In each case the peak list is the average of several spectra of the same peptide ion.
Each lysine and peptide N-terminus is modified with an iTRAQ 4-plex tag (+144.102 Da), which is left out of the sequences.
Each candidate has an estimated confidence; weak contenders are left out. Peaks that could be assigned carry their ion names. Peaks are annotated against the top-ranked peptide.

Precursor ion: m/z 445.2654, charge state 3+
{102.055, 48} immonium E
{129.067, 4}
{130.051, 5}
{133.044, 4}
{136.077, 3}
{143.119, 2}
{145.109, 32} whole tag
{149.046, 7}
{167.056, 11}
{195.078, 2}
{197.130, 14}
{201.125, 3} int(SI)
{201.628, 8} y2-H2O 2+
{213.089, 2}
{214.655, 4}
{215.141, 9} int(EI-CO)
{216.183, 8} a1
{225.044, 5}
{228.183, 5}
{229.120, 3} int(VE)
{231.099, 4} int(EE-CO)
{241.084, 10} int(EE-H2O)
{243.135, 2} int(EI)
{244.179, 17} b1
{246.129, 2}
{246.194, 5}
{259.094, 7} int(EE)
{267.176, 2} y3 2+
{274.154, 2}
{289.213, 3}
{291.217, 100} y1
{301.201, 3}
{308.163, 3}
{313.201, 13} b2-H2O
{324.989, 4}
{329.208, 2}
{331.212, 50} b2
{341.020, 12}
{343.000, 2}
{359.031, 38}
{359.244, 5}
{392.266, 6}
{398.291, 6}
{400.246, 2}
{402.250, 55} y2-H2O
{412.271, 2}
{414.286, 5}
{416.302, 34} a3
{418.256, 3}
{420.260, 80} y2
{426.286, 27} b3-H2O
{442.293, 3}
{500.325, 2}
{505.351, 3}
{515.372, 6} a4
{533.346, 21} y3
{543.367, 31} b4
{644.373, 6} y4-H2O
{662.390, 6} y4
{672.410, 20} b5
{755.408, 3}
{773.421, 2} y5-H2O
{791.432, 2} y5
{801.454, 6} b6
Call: VSIVEEIEK
Confidence: confident
Close rivals: none in contention
PTMs: only the fixed ones | Formula: C54[13C]6H104N12[15N]2O19 | Calculated mass: 1332.7744 Da | Share of listed intensity explained: 77%

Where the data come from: Species of origin: Plasmodium falciparum. Fragmentation was carried out by HCD.